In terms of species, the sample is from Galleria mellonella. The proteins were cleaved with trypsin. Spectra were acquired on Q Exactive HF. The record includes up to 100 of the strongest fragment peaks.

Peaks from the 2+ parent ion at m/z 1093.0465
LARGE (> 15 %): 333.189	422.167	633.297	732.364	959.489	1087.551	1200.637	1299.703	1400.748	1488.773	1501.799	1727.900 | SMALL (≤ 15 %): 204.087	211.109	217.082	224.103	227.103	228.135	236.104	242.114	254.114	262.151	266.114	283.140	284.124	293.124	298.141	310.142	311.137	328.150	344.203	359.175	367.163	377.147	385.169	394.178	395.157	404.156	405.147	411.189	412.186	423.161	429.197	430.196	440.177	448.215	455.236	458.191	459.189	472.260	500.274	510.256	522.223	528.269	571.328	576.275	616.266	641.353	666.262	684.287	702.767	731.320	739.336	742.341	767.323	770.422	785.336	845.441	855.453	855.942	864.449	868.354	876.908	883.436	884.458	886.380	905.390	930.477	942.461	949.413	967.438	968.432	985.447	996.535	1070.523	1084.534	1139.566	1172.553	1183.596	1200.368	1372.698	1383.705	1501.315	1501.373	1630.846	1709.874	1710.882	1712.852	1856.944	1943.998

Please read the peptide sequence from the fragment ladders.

The precursor sits at m/z 1093.0465 with charge 2+, so the neutral mass is 2184.078 Da.

y ladder from the C-terminus, baseline water + proton = 19.018:
y2 262.151: +243.133 = a gap that may be D + K, or R + S (this step gives no order)
y3 333.189: +71.038 = A
y4 448.215: +115.026 = D
y5 576.275: +128.060 = Q
y6 633.297: +57.022 = G
y7 732.364: +99.067 = V
y8 845.441: +113.077 = L/I
y9 959.489: +114.048 = N
y10 1087.551: +128.062 = Q
y11 1200.637: +113.086 = L/I
y12 1299.703: +99.066 = V
y13 1400.748: +101.045 = T
y14 1501.799: +101.051 = T
y15 1630.846: +129.047 = E
y16 1727.900: +97.054 = P
y17 1856.944: +129.044 = E
Going from the last y ion to the whole peptide (MH+): 328.14 = residues left unassigned

Starting from a proton (1.007), the b series reads from the N-terminus:
b(n) 242.114: +241.107 = residues left unassigned
b(n) 458.191: +216.077 = a gap that may be D + T, or E + S (this step gives no order)
b(n) 684.287: +226.096 = a gap that may be E + P (this step gives no order)
b(n) 785.336: +101.049 = T
b(n) 886.380: +101.044 = T
b(n) 985.447: +99.067 = V

The complement of y 1856.944 lies 87.03 from b 242.114: S

So far the sequence reads [gap 241.107]SEPETTVLQNLVGQDA[gap 243.133], with masses in place of the unread parts. L = Leu or Ile.

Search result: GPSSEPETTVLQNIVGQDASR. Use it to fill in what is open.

- GPS: calculated 241.106, observed 241.107
- SR: calculated 243.133, observed 243.133
Peptide mass: 2184.066 Da (calculated).

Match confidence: high, 99%
Matched peaks:
  217.082 internal SE
  224.103 b3-H2O
  227.103 internal EP
  228.135 internal NI
  242.114 b3
  262.151 y2
  310.142 internal PET-H2O
  311.137 b4-H2O
  328.150 internal PET
  333.189 y3
  429.197 internal PETT
  430.196 a5
  440.177 b5-H2O
  448.215 y4
  458.191 b5
  528.269 internal PETTV
  576.275 y5
  616.266 y6-NH3
  633.297 y6
  641.353 y12-H2O^2
  684.287 b7
  732.364 y7
  767.323 b8-H2O
  785.336 b8
  845.441 y8
  855.453 y16-H2O^2
  855.942 y16-NH3^2
  864.449 y16^2
  886.380 b9
  942.461 y9-NH3
  959.489 y9
  967.438 b10-H2O
  985.447 b10
  1070.523 y10-NH3
  1084.534 precursor-NH3^2
  1087.551 y10
  1183.596 y11-NH3
  1200.637 y11
  1299.703 y12
  1400.748 y13
  1501.799 y14
  1630.846 y15
  1709.874 y16-H2O
  1710.882 y16-NH3
  1727.900 y16
  1856.944 y17